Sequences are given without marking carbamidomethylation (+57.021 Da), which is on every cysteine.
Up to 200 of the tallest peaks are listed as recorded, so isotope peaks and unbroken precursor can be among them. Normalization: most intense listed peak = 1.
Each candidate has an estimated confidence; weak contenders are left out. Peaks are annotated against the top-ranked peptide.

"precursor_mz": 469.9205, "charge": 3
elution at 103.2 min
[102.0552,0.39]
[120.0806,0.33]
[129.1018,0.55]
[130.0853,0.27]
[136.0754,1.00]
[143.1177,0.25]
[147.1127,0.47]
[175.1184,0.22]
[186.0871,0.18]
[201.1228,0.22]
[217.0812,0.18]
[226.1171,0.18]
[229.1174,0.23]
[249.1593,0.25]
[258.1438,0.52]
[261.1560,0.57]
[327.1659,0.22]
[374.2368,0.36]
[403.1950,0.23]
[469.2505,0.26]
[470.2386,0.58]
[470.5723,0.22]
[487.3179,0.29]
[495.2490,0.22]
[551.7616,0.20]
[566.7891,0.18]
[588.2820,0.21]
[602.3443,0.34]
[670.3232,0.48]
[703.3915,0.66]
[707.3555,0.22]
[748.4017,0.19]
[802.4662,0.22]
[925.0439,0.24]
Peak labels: 147.1127 y1+ +K; 261.1560 y2+ +N; 374.2368 y3+ +L; 487.3179 y4+ +L; 602.3443 y5+ +D; 703.3915 y6+ +T; 802.4662 y7+ +V; 258.1438 b3+ +SGL; 129.1018 y1-H2O+; 130.0853 y1-NH3+; 566.7891 y10-H2O++; 403.1950 b4-H2O+; 588.2820 b6-H2O+; 186.0871 int(GQ); 201.1228 int(VT); 217.0812 int(TD); 229.1174 int(DL); 136.0754 Imm-Y
Candidates, best first:
* SGLYGQVTDLLNK [99%]
Mods: none
Calculated monoisotopic mass: 1406.7405 Da
Precursor mass error: -0.6 ppm
Backbone bonds with an ion: 8 of 12
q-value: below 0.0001
Protein match: YugJ (BATR1942_13530, A0ABN3ZCA4)
Taxon: Bacillus atrophaeus

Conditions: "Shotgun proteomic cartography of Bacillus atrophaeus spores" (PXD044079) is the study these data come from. Sample source (organism): Bacillus atrophaeus ATCC 9372. Experimental condition: strain: ATCC 9372; material: spores; extract: SDS-PAGE single band, trypsin digest. The enzyme used for digestion was trypsin. Spectrometer: Q Exactive HF.